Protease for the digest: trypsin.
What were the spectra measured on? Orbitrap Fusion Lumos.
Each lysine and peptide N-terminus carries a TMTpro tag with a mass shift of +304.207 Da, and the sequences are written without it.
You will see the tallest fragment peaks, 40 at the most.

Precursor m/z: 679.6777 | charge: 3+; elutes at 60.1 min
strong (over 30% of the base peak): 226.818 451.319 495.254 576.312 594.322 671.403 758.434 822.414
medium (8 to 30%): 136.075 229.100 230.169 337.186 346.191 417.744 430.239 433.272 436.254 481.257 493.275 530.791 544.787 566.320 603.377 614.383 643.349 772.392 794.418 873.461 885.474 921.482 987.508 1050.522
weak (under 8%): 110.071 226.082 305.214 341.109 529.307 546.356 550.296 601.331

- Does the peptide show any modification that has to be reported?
  No, there is none to report.

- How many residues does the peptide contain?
  It contains 13 residues.

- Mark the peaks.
  y1 +K (451.319); y2 +Y (614.383); y3 +G (671.403); y4 +S (758.434); y5 +D (873.461); y6 +N (987.508); b1 +M (436.254); b2 +G (493.275); b3 +T (594.322); b5 +PM (822.414); b6 +V (921.482); b7 +E (1050.522); b3-H2O (576.312); a5 (794.418); internal PM (229.100); immonium Y (136.075); intact tag (305.214)

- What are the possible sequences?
  MGTPMVENDSGYK, 0.99

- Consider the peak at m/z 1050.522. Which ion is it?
  m/z 1050.522 = b7; the first 7 residues (MGTPMVE), charge 1+.

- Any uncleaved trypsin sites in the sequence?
  The peptide contains none.

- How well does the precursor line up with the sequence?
  The error is -4.5 ppm relative to the theoretical m/z of 679.6807.